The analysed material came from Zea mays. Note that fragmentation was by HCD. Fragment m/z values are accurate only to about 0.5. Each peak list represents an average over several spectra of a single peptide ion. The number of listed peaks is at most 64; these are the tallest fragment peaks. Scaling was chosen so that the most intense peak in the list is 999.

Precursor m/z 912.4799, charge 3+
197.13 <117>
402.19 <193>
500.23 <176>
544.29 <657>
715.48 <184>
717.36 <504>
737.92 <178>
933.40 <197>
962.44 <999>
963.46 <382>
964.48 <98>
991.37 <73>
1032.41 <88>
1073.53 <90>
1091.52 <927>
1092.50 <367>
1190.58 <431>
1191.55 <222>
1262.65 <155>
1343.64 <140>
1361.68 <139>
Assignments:
- y3, 402.19
- b5, 500.23
- y5, 544.29
- b13++, 737.92
- y9, 962.44
- y9 iso1, 963.46
- y10-H2O, 1073.53
- y10, 1091.52
- y10 iso1, 1092.50
- y11, 1190.58
- y11 iso1, 1191.55
- b12-H2O, 1343.64
- b12, 1361.68
Proposed sequence: EIGSLIFDKDDQLAVEFVTAAANIR (prob. 0.90)
PTMs: none
Formula: C122H195N31O40
Calculated monoisotopic mass: 2734.4178 Da
Intensity explained: 78%
Bond coverage: 8 of 24
Residues whose order the peaks leave open: E1-L5, I6-Q12, F17-A20, N23-R25